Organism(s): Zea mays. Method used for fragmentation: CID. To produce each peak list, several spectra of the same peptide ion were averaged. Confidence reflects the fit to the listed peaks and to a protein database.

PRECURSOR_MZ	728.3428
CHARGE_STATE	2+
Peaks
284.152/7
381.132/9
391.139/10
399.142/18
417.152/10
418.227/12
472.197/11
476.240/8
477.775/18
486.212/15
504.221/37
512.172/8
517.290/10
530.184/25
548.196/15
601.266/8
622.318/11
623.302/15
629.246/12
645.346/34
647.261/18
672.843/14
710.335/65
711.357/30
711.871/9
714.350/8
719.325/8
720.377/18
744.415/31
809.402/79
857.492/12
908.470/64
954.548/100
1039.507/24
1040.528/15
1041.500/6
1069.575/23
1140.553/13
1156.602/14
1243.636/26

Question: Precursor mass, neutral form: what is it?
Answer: Taking the proton mass 1.00728 off the m/z and then multiplying by 2 gives 1454.671 Da.

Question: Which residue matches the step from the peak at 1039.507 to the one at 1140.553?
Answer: That is a gap of 101.046, so it matches threonine (T) (residue mass 101.048).

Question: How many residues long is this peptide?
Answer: The peptide has 13 residues.

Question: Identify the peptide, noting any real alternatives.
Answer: {"EDATMVVSFNSQK": "99%"}

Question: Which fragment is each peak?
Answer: 399.142 (b4-H2O+), 417.152 (b4+), 476.240 (y4+), 530.184 (b5-H2O+), 548.196 (b5+), 623.302 (y5+), 629.246 (b6-H2O+), 647.261 (b6+), 710.335 (y6+), 719.325 (parent-H2O++), 809.402 (y7+), 908.470 (y8+), 1039.507 (y9+), 1140.553 (y10+)

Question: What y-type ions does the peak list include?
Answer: y4, y5, y6, y7, y8, y9 and y10.